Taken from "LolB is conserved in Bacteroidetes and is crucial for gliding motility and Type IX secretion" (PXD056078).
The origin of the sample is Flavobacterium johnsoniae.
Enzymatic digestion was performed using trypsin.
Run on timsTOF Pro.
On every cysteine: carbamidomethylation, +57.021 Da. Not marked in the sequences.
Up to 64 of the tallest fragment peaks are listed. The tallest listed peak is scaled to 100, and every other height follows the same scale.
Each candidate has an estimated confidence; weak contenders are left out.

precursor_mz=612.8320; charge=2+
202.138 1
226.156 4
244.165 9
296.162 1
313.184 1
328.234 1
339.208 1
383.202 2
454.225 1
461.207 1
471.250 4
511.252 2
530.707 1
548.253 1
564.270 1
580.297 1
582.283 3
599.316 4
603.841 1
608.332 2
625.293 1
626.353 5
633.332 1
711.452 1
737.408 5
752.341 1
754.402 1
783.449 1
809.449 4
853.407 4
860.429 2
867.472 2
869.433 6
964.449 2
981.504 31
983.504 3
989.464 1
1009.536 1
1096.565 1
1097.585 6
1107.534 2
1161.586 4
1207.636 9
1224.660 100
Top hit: KNLDQPLGDPK (0.99)
Calculated monoisotopic mass: 1223.6510 Da
Observed mass: 1223.649 Da
Fragment matches:
mz,ion
244.165,y2
626.353,y6
754.402,y7
869.433,y8
1096.565,y10
471.250,b4
599.316,b5
809.449,b7
981.504,b9
226.156,y2-H2O
608.332,y6-H2O
339.208,b3-NH3
454.225,b4-NH3
582.283,b5-NH3
328.234,a3
1224.660,p